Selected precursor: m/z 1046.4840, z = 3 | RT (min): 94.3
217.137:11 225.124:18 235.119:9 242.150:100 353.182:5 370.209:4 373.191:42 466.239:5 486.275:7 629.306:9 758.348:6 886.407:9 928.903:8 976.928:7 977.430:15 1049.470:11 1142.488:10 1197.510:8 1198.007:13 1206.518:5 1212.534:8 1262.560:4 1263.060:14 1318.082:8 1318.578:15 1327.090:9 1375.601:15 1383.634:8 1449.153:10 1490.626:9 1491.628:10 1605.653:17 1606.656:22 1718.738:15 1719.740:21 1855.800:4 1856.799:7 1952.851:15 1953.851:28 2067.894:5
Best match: LQMIQLQSENPHLDDYYYQEYYQR
Certainty: firm, 99%
Next best: none
Mods: none | Formula: C141H201N35O45S | Theoretical neutral mass: 3136.4237 Da | Intensity explained: 85% | Cleavages seen: 16 of 23 | From protein: PAT1 homolog 2 (patl2, E7FAC4) | Location: 370-393 | Measured neutral mass: 3136.430 Da | Stretches of unproven order: L1-Q2, L6-N10, Y22-R24
Fragment annotation: 225.124 b2-17, 235.119 PH internal, 242.150 b2, 370.209 QLQ internal, 373.191 b3, 466.239 y3, 486.275 b4, 629.306 y4, 758.348 y5, 886.407 y6, 976.928 y14(2+), 977.430 y14(2+) isotope, 1049.470 y7, 1197.510 y18-17(2+), 1198.007 y18-17(2+) isotope, 1212.534 y8, 1262.560 y19(2+), 1318.082 y20-17(2+), 1318.578 y20-17(2+) isotope, 1375.601 y9, 1490.626 y10, 1491.628 y10 isotope, 1605.653 y11, 1606.656 y11 isotope, 1718.738 y12, 1719.740 y12 isotope, 1855.800 y13, 1856.799 y13 isotope, 1952.851 y14, 1953.851 y14 isotope

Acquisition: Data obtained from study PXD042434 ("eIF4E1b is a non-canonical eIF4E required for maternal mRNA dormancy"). Source organism: Danio rerio. The peptides result from digestion with trypsin. The method of fragmentation was HCD.